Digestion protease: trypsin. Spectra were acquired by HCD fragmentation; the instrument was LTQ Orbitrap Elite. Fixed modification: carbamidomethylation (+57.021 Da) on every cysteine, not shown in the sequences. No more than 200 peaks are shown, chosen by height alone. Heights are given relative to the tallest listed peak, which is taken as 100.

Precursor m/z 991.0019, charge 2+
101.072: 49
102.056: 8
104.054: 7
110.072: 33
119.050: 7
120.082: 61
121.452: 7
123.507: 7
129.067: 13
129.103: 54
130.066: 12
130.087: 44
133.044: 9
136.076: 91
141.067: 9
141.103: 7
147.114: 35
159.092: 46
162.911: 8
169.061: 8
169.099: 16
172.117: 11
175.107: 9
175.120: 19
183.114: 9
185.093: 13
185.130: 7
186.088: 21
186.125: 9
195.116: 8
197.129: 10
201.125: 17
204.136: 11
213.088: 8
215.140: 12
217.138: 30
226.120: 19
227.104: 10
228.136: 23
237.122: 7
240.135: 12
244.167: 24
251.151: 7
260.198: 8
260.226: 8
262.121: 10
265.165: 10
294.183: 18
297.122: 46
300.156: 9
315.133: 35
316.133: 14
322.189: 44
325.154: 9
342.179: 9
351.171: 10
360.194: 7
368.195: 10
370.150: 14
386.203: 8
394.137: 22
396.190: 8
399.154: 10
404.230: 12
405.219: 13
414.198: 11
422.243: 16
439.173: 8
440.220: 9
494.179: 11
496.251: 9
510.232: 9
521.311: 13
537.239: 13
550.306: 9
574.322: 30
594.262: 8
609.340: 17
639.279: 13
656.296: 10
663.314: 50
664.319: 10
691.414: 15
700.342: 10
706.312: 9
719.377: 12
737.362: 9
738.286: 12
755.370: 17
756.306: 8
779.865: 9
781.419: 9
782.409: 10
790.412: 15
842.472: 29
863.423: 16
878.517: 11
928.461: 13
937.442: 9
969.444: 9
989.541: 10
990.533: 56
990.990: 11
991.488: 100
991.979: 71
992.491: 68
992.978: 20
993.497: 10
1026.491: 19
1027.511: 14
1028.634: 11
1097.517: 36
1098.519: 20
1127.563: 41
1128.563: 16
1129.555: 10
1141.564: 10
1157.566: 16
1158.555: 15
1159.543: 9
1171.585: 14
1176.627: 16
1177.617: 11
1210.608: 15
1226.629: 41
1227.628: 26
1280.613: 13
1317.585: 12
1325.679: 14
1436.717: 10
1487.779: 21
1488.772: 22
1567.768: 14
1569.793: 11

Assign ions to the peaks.
m/z 147.11: y1 +K
m/z 294.18: y2 +F
m/z 422.24: y3 +Q
m/z 521.31: y4 +V
m/z 691.41: y6 +GL
m/z 1127.56: y9 +FCE
m/z 1226.63: y10 +V
m/z 1325.68: y11 +V
m/z 1567.77: y13 +NQ
m/z 315.13: b3 +EGQ
m/z 414.20: b4 +V
m/z 656.30: b6 +NQ
m/z 755.37: b7 +V
m/z 129.10: y1-18
m/z 130.09: y1-17
m/z 404.23: y3-18
m/z 405.22: y3-17
m/z 1436.72: y12-17
m/z 169.06: b2-18
m/z 297.12: b3-18
m/z 396.19: b4-18
m/z 510.23: b5-18
m/z 639.28: b6-17
m/z 737.36: b7-18
m/z 102.06: a1
m/z 386.20: a4
m/z 300.16: int(EGL)
m/z 342.18: int(QVN)
m/z 101.07: imm(Q)
m/z 120.08: imm(F)
m/z 133.04: imm(C(cam))
m/z 316.13: b3+i
m/z 1128.56: y9+i
m/z 1227.63: y10+i

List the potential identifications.
EGQVNQVVFCEGLVQFK
How sure: 0.99

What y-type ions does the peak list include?
y1, y2, y3, y4, y6, y9, y10, y11 and y13.

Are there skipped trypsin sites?
No, none.